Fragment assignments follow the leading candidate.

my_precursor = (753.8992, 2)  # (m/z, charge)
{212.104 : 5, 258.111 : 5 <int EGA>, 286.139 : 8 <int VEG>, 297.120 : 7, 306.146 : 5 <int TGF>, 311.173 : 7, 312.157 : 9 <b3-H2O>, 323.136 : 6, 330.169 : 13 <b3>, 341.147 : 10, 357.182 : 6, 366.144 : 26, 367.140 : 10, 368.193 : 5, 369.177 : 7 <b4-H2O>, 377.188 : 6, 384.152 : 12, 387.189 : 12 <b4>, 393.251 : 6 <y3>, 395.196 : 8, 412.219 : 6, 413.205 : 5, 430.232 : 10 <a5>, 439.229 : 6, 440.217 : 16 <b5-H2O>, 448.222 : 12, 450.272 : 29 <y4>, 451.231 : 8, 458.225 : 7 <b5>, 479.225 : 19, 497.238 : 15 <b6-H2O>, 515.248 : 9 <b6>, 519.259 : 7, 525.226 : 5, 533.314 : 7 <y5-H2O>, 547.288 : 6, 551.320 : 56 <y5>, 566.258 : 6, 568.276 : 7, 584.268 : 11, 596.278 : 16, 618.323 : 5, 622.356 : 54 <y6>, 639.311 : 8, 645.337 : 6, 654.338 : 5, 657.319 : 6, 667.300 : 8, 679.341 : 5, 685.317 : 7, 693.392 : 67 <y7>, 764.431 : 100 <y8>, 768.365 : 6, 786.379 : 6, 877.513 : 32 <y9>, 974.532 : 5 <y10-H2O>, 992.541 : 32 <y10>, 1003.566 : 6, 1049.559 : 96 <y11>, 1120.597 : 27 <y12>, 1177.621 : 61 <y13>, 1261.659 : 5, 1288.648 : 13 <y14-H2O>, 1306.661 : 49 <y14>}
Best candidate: TVEGAGS[+27.9949]IAAATGFVK
Confidence: fairly high
Calculated mass: 1505.7726 Da
Precursor mass error: +7.5 ppm
Matched intensity: 72%
From protein: Alpha-synuclein (SNCA, P37840)
Protein positions: 81-96
Observed mass: 1505.784 Da
Order taken from the database: T1-V2, F14-K16

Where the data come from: Sample origin: Homo sapiens. Sample conditions: material: cerebral cortex; clinical group: chronic traumatic encephalopathy; extract: sarkosyl-insoluble fraction. Protein digestion was performed with trypsin. Data were collected on timsTOF Pro.